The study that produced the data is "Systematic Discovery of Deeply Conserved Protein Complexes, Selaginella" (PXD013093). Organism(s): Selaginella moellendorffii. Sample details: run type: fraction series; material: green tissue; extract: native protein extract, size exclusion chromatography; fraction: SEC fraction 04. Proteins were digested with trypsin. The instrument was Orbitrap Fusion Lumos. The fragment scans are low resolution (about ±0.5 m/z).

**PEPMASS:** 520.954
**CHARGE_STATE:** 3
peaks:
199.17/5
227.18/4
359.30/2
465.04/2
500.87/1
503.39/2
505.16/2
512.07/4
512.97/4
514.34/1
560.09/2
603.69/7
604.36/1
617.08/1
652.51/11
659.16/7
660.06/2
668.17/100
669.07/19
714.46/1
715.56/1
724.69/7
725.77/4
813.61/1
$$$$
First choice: LIESGQISEETVKK, 90%
Chemical formula: C67H117N17O25 | Calculated mass: 1559.8407 Da | Bonds covered: 3 of 13 | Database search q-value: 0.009 | Residues whose order the peaks leave open: S4-K14
Ions assigned: 199.17 [a2]; 227.18 [b2]; 603.69 [y11^2+]; 668.17 [y12^2+]; 724.69 [y13^2+]